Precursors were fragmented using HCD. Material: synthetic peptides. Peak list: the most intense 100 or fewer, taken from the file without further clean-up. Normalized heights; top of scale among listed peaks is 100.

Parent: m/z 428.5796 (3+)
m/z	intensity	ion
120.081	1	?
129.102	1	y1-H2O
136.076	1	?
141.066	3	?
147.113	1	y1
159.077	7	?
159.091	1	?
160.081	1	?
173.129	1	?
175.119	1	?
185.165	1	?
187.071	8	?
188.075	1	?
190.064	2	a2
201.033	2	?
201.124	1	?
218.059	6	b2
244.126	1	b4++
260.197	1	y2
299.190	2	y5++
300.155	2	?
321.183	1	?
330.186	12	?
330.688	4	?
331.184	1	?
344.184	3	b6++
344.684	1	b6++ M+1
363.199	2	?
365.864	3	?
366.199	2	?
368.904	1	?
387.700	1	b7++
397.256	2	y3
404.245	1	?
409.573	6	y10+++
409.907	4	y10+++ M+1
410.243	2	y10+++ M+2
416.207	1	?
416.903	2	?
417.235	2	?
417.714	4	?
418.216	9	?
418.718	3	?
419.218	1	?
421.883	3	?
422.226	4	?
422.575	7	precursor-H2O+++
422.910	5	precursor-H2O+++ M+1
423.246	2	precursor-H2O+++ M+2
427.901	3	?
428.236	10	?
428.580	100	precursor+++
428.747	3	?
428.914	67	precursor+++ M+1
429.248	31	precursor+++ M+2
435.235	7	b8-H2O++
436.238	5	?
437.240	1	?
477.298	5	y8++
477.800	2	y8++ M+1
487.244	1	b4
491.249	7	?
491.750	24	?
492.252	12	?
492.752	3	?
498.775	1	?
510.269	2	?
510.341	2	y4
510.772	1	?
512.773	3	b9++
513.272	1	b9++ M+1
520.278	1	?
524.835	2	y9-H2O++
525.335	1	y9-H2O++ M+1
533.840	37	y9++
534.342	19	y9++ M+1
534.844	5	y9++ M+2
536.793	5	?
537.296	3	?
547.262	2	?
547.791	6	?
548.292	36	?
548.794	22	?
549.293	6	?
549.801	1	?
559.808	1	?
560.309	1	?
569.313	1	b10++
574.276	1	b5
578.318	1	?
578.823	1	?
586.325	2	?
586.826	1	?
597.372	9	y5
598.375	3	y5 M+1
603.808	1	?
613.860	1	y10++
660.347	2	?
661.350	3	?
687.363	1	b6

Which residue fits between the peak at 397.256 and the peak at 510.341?
Gap: 113.085 | Match: leucine or isoleucine (L/I) | Residue mass: 113.084

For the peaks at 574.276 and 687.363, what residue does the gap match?
The residue mass of leucine or isoleucine (L/I) is 113.084, which matches the gap of 113.087.

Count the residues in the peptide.
11 residues in total.

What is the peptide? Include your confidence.
GC(cam)LRSLSLHIK
Match confidence: 99%